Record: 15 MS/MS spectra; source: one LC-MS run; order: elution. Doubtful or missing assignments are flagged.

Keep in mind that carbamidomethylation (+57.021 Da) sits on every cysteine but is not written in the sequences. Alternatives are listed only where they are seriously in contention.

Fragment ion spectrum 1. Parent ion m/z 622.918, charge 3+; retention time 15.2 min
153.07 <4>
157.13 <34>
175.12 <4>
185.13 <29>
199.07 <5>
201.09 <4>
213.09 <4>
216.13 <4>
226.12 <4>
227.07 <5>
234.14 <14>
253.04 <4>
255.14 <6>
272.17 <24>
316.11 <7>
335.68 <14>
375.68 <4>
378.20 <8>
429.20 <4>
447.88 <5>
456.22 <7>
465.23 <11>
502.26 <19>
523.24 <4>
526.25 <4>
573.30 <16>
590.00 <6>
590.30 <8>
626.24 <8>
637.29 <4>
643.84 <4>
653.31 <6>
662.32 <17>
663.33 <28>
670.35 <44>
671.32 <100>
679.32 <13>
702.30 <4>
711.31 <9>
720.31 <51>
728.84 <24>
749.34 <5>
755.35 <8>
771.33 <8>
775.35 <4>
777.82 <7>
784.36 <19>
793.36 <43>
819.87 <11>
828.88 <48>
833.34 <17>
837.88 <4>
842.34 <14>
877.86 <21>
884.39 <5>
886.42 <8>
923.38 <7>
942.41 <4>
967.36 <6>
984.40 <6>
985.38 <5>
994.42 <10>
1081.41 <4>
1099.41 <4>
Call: DKDSS[Phospho]EPDENPATEPR
Assignment confidence: 0.75
Next best: DKDS[Phospho]SEPDENPATEPR (prob. 0.15)
These differ only in where the modification sits.
Organism: Mus musculus
Annotated peaks for the leading candidate:
ion	m/z
y1	175.12
y2	272.17
y4	502.26
y5	573.30
y6	670.35
y6++	335.68
y2-NH3	255.14
b2-H2O	226.12
b9-H3PO4	985.38
b10-H3PO4	1099.41
a2	216.13

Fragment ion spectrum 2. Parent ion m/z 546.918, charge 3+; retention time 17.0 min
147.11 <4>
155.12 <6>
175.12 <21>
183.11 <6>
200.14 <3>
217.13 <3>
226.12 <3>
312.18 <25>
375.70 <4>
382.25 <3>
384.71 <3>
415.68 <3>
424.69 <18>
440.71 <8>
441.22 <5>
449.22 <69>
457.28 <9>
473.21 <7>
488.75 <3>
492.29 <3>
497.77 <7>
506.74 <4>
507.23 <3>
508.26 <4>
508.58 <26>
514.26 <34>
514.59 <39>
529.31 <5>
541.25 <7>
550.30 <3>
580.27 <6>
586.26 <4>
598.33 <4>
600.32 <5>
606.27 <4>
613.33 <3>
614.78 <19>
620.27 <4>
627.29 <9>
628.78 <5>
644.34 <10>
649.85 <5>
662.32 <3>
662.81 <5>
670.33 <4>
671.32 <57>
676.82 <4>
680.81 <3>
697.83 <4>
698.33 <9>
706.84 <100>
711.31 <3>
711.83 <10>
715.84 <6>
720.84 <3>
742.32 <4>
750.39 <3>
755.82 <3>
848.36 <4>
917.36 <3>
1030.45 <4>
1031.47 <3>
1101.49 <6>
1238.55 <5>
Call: KALS[Phospho]FDNRGEEHR
Assignment confidence: 0.99
Backbone bonds with an ion: 9 of 12 | Organism: Mus musculus
Annotated peaks:
ion	m/z
y1	175.12
y2	312.18
y3	441.22
y7++	449.22
y9++	580.27
y12++	755.82
b2	200.14
b5	627.29
b6	742.32
b8++	506.74
y7-NH3++	440.71
y10-H3PO4++	614.78
y11-H3PO4++	671.32
y12-H3PO4++	706.84
b2-NH3	183.11
b4-H3PO4	382.25
b5-H3PO4	529.31
b6-H3PO4	644.34
parent-H3PO4+++	514.26
parent-NH3+++	541.25
parent-H3PO4+++ M+1	514.59

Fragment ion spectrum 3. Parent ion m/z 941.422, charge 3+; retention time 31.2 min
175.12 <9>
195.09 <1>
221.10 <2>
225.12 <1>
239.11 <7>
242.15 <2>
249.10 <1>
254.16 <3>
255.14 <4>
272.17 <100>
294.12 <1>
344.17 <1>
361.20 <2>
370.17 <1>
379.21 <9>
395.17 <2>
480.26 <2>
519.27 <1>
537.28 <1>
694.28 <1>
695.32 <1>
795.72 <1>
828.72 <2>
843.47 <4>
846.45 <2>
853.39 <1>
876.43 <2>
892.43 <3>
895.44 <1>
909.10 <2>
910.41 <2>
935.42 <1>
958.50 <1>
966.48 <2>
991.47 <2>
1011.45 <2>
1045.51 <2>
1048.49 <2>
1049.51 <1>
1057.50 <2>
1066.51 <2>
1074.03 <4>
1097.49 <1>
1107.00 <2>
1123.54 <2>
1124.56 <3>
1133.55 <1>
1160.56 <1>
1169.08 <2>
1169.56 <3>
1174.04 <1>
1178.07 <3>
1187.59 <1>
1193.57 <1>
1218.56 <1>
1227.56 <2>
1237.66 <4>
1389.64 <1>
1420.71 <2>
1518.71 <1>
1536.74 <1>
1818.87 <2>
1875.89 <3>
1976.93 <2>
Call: LQHTGPADDGATRS[Phospho]PS[Phospho]IDSIQKDPR
Assignment confidence: 0.80
Next best: LQHTGPADDGAT[Phospho]RSPS[Phospho]IDSIQKDPR (prob. 0.05)
These differ only in where the modification sits.
Organism: Mus musculus
Annotated peaks for the leading candidate:
ion	m/z
y1	175.12
y2	272.17
y7	843.47
y8	958.50
b2	242.15
b3	379.21
b4	480.26
b5	537.28
b9	935.42
y2-H2O	254.16
y2-NH3	255.14
y3-NH3	370.17
y11-H3PO4	1237.66
y16-H3PO4++	895.44
b2-NH3	225.12
b3-H2O	361.20
b5-H2O	519.27
b14-H3PO4	1389.64
b14-H3PO4++	695.32
internal HT-H2O	221.10
internal HT	239.11

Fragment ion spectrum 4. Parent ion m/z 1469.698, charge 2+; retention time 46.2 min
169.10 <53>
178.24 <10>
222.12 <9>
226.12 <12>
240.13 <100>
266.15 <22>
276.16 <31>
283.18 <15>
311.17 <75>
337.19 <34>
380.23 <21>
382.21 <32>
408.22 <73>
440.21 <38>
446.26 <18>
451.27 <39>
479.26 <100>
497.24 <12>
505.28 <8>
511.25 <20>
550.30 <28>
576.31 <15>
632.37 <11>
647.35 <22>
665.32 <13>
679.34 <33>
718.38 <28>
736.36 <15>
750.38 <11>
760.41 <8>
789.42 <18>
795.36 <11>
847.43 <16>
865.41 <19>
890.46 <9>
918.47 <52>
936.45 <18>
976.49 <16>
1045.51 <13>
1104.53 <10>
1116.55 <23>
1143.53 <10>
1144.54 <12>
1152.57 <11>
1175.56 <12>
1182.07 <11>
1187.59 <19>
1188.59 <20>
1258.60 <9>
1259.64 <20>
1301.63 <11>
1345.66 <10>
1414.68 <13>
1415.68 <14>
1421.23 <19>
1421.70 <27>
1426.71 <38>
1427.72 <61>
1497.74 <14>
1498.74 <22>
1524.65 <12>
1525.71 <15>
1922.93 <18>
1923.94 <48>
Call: APAPAAPAAAEPQAEAPAAAAS[Phospho]SEQSVAVKE
Assignment confidence: 0.90
Next best: APAPAAPAAAEPQAEAPAAAASS[Phospho]EQSVAVKE (prob. 0.05)
These differ only in where the modification sits.
Backbone bonds with an ion: 15 of 30 | Organism: Mus musculus
Annotated peaks for the leading candidate:
ion	m/z
y2	276.16
y4	446.26
y6	632.37
y9	976.49
b2	169.10
b3	240.13
b4	337.19
b5	408.22
b6	479.26
b7	576.31
b8	647.35
b9	718.38
b10	789.42
b11	918.47
b16	1414.68
y10-H3PO4	1045.51
y11-H3PO4	1116.55
y12-H3PO4	1187.59
y15-H3PO4	1426.71
y16-H3PO4	1497.74
y20-H3PO4	1922.93
b3-H2O	222.12
a5	380.23
a6	451.27
internal PQ	226.12
internal PAP	266.15
internal APAA	311.17
internal PAAAA	382.21
internal PAAAE	440.21
internal PAPAAP	505.28
y12-H3PO4 M+1	1188.59
b16 M+1	1415.68
y15-H3PO4 M+1	1427.72
y16-H3PO4 M+1	1498.74

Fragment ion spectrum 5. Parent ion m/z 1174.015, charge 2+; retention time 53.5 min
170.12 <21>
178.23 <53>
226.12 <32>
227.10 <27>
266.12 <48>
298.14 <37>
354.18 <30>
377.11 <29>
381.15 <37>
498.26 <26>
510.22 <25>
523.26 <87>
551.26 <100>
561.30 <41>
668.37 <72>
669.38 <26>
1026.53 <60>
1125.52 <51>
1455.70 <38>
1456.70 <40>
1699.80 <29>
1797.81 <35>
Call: HQDGLPYIDDS[Phospho]PSSSPHLSSK
Assignment confidence: 0.70
Next best: HQDGLPY[Phospho]IDDSPSSSPHLSSK (prob. 0.15)
These differ only in where the modification sits.
Organism: Mus musculus
Annotated peaks for the leading candidate:
ion	m/z
y6	668.37
y10	1026.53
b2	266.12
b3	381.15
b5	551.26
a5	523.26

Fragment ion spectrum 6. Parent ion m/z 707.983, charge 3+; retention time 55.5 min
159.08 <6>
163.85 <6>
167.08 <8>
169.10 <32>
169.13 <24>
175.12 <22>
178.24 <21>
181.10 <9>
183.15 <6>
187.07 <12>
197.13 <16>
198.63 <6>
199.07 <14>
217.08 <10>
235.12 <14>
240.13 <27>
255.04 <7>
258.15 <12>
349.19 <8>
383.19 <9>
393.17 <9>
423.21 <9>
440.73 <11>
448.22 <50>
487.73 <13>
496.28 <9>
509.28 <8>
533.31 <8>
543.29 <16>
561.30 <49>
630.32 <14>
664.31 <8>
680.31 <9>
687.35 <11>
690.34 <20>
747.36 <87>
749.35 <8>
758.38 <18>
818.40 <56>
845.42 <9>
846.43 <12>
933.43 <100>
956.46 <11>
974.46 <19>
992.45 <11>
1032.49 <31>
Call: SS[Phospho]PPPLSGASEVDAGELGSER
Assignment confidence: 0.65
Next best: S[Phospho]SPPPLSGASEVDAGELGSER (prob. 0.10); SSPPPLS[Phospho]GASEVDAGELGSER (prob. 0.05); SSPPPLSGAS[Phospho]EVDAGELGSER (prob. 0.05)
These differ only in where the modification sits.
Organism: Mus musculus
Annotated peaks for the leading candidate:
ion	m/z
y1	175.12
y4	448.22
y5	561.30
y6	690.34
y7	747.36
y8	818.40
y9	933.43
y10	1032.49
b2	255.04
y5-H2O	543.29
internal AS	159.08
internal DA	187.07
internal SE-H2O	199.07
internal SE	217.08
internal LSG-H2O	240.13
internal LSG	258.15

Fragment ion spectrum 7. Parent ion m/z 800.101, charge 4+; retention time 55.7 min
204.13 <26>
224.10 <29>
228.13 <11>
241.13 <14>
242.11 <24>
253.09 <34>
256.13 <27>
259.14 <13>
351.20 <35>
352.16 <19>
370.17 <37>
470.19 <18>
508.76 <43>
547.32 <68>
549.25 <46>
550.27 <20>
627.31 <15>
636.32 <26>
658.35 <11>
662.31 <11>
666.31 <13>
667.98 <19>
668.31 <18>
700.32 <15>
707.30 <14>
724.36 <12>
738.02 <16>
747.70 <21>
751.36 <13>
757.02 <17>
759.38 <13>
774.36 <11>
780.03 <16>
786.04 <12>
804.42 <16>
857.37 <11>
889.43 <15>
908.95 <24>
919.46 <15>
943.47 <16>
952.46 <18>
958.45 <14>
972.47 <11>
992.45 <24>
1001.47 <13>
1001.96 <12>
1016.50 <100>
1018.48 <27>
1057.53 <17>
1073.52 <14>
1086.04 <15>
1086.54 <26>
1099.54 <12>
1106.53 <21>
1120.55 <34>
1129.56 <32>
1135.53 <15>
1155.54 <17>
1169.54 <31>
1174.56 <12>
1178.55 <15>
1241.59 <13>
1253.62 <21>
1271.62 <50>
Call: DHSSPFY[Phospho]SPSHNGLLADHHESLDNDVAR
Assignment confidence: 0.35
Next best: DHSS[Phospho]PFYSPSHNGLLADHHESLDNDVAR (prob. 0.10); DHSSPFYS[Phospho]PSHNGLLADHHESLDNDVAR (prob. 0.10)
These differ only in where the modification sits.
Annotated peaks for the leading candidate:
ion	m/z
y8	889.43
y9	1018.48
y10	1155.54
b2	253.09
y9-NH3	1001.47

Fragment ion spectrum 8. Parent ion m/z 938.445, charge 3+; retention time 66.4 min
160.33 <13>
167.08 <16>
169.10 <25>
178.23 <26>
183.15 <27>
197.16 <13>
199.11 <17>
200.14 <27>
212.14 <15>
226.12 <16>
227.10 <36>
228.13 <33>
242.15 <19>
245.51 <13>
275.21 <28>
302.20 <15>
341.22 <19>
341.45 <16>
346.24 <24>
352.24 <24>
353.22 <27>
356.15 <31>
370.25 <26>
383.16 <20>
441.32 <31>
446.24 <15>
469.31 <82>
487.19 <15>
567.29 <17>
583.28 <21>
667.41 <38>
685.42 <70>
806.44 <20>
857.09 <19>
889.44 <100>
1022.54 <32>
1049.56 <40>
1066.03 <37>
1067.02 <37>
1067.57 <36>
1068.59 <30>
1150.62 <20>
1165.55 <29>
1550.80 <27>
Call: KLQVPTPEEMSNLT[Phospho]PESS[Phospho]PELAKK
Assignment confidence: 0.65
Next best: KLQVPTPEEMSNLT[Phospho]PES[Phospho]SPELAKK (prob. 0.15); KLQVPTPEEMS[Phospho]NLTPESS[Phospho]PELAKK (prob. 0.10)
These differ only in where the modification sits.
Organism: Mus musculus
Annotated peaks for the leading candidate:
ion	m/z
y2	275.21
y3	346.24
y6	685.42
y10	1165.55
y10++	583.28
b3	370.25
b4	469.31
b6	667.41
b9	1022.54
y4-H2O	441.32
y10-H3PO4	1067.57
b3-H2O	352.24
b3-NH3	353.22
b14-H3PO4	1550.80
internal LQV	341.22
internal PEE	356.15
internal PEEM	487.19

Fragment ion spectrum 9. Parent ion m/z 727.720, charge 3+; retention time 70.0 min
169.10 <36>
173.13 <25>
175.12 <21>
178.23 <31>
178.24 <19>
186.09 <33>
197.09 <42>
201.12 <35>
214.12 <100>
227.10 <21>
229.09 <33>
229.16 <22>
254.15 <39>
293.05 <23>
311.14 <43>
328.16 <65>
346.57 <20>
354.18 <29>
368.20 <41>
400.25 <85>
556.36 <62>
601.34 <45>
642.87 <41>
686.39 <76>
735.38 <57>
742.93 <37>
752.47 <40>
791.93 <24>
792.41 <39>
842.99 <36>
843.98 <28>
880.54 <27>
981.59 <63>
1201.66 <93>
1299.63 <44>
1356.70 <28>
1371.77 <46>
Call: VNNASLIGLGYTQT[Phospho]LRPGVK
Assignment confidence: 0.95
Backbone bonds with an ion: 7 of 19 | Organism: Mus musculus
Annotated peaks:
ion	m/z
y4	400.25
y5	556.36
y11	1299.63
y13++	735.38
y14++	791.93
b2	214.12
b3	328.16
y2-NH3	229.16
y7-H3PO4	752.47
y8-H3PO4	880.54
y9-H3PO4	981.59
y11-H3PO4	1201.66
y11-H3PO4++	601.34
y13-H3PO4	1371.77
y13-H3PO4++	686.39
y14-H3PO4++	742.93
y16-H3PO4++	842.99
b2-NH3	197.09
b3-NH3	311.14
internal SL-CO	173.13
internal NA	186.09
internal SL	201.12
internal NN	229.09
internal PGV	254.15

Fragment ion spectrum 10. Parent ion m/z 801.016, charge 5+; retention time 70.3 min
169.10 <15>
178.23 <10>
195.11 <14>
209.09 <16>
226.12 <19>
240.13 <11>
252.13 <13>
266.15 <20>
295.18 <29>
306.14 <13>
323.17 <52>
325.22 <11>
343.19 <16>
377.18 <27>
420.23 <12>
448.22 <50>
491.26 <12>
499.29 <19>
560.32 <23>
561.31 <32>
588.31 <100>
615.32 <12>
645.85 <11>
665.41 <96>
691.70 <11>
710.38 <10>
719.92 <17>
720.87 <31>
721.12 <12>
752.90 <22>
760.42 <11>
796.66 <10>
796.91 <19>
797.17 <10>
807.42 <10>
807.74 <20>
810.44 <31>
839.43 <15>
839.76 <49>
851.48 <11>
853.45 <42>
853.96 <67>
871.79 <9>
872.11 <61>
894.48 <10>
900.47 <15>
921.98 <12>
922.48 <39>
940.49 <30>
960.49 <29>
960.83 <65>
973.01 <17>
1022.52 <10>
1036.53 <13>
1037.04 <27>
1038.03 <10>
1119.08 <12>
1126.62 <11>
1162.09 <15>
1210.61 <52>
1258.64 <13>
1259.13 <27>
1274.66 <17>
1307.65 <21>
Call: [Gln->pyro-Glu]-QPPAALIKPASS[Phospho]PPSQSASPVKPPSPGT[Phospho]PALHVPAKPPR
Assignment confidence: 0.10
Next best: [Gln->pyro-Glu]-QPPAALIKPASS[Phospho]PPSQSAS[Phospho]PVKPPSPGTPALHVPAKPPR (prob. 0.10); [Gln->pyro-Glu]-QPPAALIKPASS[Phospho]PPSQSASPVKPPS[Phospho]PGTPALHVPAKPPR (prob. 0.05)
These differ only in where the modification sits.
Annotated peaks for the leading candidate:
ion	m/z
y6	665.41
b2	209.09
b3	306.14
b4	377.18
b5	448.22
b6	561.31
b12-H3PO4	1126.62
a5	420.23

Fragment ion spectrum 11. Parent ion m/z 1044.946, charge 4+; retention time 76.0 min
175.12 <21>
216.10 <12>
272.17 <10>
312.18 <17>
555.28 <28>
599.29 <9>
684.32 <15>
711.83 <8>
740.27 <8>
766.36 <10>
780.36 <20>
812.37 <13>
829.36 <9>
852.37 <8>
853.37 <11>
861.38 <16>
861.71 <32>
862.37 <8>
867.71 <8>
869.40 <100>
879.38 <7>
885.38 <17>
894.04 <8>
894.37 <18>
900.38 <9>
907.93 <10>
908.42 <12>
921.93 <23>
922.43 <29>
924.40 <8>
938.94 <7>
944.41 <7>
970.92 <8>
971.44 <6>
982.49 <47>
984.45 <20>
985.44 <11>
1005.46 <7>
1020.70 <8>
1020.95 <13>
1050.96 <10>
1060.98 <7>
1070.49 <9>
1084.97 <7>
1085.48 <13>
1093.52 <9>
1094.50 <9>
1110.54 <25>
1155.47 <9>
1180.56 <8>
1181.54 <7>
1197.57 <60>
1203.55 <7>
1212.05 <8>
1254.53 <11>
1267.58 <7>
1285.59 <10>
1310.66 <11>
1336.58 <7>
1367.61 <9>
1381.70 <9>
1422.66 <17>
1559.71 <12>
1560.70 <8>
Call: SAS[Phospho]QDRLEDVTTHHPWPCS[Phospho]TSQDALSQLGQEGWHR
Assignment confidence: 0.20
Next best: SAS[Phospho]QDRLEDVTTHHPWPCSTS[Phospho]QDALSQLGQEGWHR (prob. 0.20); S[Phospho]ASQDRLEDVTTHHPWPCS[Phospho]TSQDALSQLGQEGWHR (prob. 0.15); S[Phospho]ASQDRLEDVTTHHPWPCSTS[Phospho]QDALSQLGQEGWHR (prob. 0.15)
These differ only in where the modification sits.
Annotated peaks for the leading candidate:
ion	m/z
y1	175.12
y2	312.18
y4	555.28
y5	684.32
y6	812.37
y7	869.40
y8	982.49
y9	1110.54
y10	1197.57
y10++	599.29
y11	1310.66
y12	1381.70
y30+++	1203.55
b14++	829.36
b16++	970.92
y7-NH3	852.37
y9-NH3	1093.52
y10-NH3	1180.56
b9-H3PO4	984.45
b12-H3PO4	1285.59
b13-H3PO4	1422.66
b13-H3PO4++	711.83
b14-H3PO4	1559.71
b14-H3PO4++	780.36
b16-H3PO4++	921.93
internal SQ	216.10
b16-H3PO4++ M+1	922.43

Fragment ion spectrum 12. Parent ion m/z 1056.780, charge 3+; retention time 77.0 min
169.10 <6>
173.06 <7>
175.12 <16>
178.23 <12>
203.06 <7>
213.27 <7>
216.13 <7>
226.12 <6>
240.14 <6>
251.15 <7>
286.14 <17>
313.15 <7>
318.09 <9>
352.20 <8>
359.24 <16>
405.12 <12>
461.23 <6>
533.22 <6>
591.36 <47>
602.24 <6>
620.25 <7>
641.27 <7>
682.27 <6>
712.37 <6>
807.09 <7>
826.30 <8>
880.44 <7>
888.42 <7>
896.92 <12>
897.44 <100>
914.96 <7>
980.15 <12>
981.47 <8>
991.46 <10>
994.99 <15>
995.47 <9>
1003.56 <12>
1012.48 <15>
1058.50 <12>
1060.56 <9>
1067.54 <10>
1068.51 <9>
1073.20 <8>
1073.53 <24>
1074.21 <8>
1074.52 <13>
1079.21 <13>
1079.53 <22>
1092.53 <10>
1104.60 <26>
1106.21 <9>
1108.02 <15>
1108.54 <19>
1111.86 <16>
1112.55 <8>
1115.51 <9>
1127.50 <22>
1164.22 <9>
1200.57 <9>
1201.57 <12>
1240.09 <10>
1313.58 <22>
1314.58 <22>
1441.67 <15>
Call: SDDSKSS[Phospho]S[Phospho]PEPVTHLKWDDPYYDIAR
Assignment confidence: 0.70
Next best: SDDSKS[Phospho]SS[Phospho]PEPVTHLKWDDPYYDIAR (prob. 0.15); SDDSKS[Phospho]S[Phospho]SPEPVTHLKWDDPYYDIAR (prob. 0.05)
These differ only in where the modification sits.
Organism: Mus musculus
Annotated peaks for the leading candidate:
ion	m/z
y1	175.12
y3	359.24
y7	897.44
y8	1012.48
y9	1127.50
y10	1313.58
y11	1441.67
y16++	994.99
b2	203.06
b3	318.09
b4	405.12
b5	533.22
b6	620.25
y14-NH3++	888.42
b6-H2O	602.24
internal THL	352.20
y10 M+1	1314.58

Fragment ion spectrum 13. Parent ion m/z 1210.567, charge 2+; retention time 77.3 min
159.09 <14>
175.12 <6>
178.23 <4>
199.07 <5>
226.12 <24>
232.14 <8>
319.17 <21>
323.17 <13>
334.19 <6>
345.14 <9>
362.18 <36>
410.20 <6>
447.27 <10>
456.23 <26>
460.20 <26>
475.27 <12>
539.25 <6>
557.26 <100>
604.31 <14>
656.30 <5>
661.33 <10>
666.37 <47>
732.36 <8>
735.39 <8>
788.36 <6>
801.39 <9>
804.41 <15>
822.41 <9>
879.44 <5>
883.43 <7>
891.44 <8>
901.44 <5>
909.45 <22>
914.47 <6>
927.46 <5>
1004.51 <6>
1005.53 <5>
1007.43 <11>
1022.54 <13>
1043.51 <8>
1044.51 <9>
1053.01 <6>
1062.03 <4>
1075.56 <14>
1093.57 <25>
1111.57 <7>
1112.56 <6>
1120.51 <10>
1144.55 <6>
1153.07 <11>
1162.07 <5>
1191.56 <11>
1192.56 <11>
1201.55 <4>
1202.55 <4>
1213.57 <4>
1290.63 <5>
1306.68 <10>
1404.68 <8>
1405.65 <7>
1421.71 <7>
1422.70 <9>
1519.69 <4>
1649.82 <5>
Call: LSWGTENLDNVALSSS[Phospho]PIHSGR
Assignment confidence: 0.98
Backbone bonds with an ion: 12 of 21 | Organism: Mus musculus
Annotated peaks:
ion	m/z
y1	175.12
y2	232.14
y3	319.17
y4	456.23
y6	666.37
y9	1007.43
y10	1120.51
y11	1191.56
y12	1290.63
y13	1404.68
y14	1519.69
b7	788.36
b8	901.44
y7-H3PO4	735.39
y8-H3PO4	822.41
y9-H3PO4	909.45
y10-H3PO4	1022.54
y11-H3PO4	1093.57
y13-H3PO4	1306.68
y14-H3PO4	1421.71
b6-H2O	656.30
b8-H2O	883.43
parent-H2O++	1201.55
immonium W	159.09
y11 M+1	1192.56

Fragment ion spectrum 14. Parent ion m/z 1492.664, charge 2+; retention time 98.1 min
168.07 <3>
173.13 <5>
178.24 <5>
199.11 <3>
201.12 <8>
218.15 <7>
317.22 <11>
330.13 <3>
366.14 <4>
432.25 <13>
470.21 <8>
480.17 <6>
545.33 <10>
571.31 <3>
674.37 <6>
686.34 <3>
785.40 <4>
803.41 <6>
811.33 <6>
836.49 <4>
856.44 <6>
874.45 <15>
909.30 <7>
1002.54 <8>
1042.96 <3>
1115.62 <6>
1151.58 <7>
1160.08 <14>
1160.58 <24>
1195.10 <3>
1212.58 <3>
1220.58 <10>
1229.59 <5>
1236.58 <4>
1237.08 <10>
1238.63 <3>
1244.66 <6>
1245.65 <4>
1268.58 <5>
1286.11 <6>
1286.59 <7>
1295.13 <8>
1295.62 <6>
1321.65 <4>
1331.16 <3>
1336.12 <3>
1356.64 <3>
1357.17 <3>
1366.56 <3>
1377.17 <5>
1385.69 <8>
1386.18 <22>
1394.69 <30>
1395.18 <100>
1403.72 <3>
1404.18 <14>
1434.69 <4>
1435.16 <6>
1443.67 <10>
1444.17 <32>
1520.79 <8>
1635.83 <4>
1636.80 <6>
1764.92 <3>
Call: SLMS[Phospho]S[Phospho]PEDLTKDFEELKAEEIDVAK
Assignment confidence: 0.75
Next best: S[Phospho]LMSS[Phospho]PEDLTKDFEELKAEEIDVAK (prob. 0.15)
These differ only in where the modification sits.
Organism: Mus musculus
Annotated peaks for the leading candidate:
ion	m/z
y2	218.15
y3	317.22
y4	432.25
y5	545.33
y6	674.37
y7	803.41
y8	874.45
y9	1002.54
y10	1115.62
y11	1244.66
y13	1520.79
y14	1635.83
y20++	1160.08
b2	201.12
y7-H2O	785.40
y8-H2O	856.44
y20-NH3++	1151.58
b8-H3PO4	909.30
b12-H3PO4	1366.56
a2	173.13
parent-H3PO4++	1443.67
y20++ M+1	1160.58
parent-H3PO4++ M+1	1444.17

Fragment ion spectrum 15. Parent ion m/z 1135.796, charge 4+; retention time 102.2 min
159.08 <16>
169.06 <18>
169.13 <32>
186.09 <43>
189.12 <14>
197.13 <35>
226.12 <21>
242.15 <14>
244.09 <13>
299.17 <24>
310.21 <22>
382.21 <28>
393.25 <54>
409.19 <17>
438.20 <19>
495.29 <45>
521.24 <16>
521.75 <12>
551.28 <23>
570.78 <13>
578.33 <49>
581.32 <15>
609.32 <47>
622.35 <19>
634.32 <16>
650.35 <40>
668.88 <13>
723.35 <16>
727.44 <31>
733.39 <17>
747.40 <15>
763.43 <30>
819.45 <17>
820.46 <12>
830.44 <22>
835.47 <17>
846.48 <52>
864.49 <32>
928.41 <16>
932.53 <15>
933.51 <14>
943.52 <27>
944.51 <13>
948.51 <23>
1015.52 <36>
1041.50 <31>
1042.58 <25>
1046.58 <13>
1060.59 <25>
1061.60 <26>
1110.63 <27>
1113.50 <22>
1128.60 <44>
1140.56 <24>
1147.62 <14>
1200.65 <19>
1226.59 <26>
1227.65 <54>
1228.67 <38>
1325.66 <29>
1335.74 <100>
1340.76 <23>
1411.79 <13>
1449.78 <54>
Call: GQPVLT[Phospho]PPDQLVIANIDQSDFEGFS[Phospho]YVNPQFVHPILQSAV
Assignment confidence: 0.40
Next best: GQPVLT[Phospho]PPDQLVIANIDQS[Phospho]DFEGFSYVNPQFVHPILQSAV (prob. 0.35); GQPVLT[Phospho]PPDQLVIANIDQSDFEGFSY[Phospho]VNPQFVHPILQSAV (prob. 0.15)
These differ only in where the modification sits.
Organism: Mus musculus
Annotated peaks for the leading candidate:
ion	m/z
y2	189.12
y7	727.44
y8	864.49
y10	1110.63
y12	1335.74
y13	1449.78
b2	186.09
b4	382.21
b5	495.29
b10	1113.50
b11	1226.59
b12	1325.66
y8-H2O	846.48
b2-NH3	169.06
b6-H3PO4	578.33
b10-H3PO4	1015.52
b11-H3PO4	1128.60
b13-H3PO4	1340.76
b14-H3PO4	1411.79
internal SA	159.08
internal PV-CO	169.13
internal PV	197.13
internal QP	226.12
internal QL	242.15
internal DQ	244.09
internal IAN	299.17
internal PVL	310.21
internal PPDQ	438.20
internal PPDQL	551.28
internal PQFVH	609.32
internal PPDQLV	650.35

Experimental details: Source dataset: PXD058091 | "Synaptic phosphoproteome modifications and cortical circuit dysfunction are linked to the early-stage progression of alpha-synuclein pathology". Species: Mus musculus. Conditions of this sample: strain: C57; material: sensorimotor cortex homogenate; treatment: alpha-synuclein preformed fibrils; time: 3 months post-injection; extract: phosphopeptide enrichment (PolyMAC). Enzyme: trypsin. Instrument and fragmentation method: Orbitrap Fusion Lumos, HCD.